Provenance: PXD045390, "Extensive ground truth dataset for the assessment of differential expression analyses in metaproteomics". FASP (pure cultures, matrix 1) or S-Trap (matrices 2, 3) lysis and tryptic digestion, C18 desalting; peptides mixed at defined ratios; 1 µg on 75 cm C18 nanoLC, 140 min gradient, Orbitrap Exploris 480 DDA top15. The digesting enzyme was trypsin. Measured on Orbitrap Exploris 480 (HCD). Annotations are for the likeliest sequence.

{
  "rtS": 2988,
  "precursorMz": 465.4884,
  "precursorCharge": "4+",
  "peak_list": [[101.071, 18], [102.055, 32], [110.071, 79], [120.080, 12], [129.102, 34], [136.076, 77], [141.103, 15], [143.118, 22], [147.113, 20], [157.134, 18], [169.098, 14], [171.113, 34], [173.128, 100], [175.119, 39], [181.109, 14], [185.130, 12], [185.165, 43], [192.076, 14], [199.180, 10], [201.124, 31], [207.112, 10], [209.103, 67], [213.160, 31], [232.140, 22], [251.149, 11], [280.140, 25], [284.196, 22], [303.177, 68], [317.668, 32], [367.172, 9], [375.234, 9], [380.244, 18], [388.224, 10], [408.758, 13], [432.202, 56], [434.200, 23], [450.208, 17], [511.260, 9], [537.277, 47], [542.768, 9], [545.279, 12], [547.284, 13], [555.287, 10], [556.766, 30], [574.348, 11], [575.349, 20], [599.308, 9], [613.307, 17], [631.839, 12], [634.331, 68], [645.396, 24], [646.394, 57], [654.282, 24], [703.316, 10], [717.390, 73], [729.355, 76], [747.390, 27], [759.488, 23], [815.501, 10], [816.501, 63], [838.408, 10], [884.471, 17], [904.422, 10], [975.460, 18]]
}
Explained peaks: 175.119 is y1 +R, 232.140 is y2 +G, 303.177 is y3 +A, 537.277 is y5 +AY, 634.331 is y6 +P, 317.668 is y6++, 884.471 is y8 +HL, 631.839 is y12++, 209.103 is b2 +AH, 280.140 is b3 +A, 367.172 is b4 +S, 654.282 is b7 +TEG, 838.408 is b9 +LA, 975.460 is b10 +H, 556.766 is b11++ +H, 613.307 is b12++ +L, 450.208 is b5-H2O, 181.109 is a2, 102.055 is Imm-E, 110.071 is Imm-H, 136.076 is Imm-Y
Proposed peptide: AHASTEGLAHHLPAYAGR
Match confidence: 99%
Mods: none | Mass error: +0.6 ppm | Share of listed intensity explained: 41% | Backbone bonds with an ion: 13 of 17 | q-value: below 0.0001 | Order not fixed by the main ion series: A1-H2, T5-E6, L8-A9, A14-Y15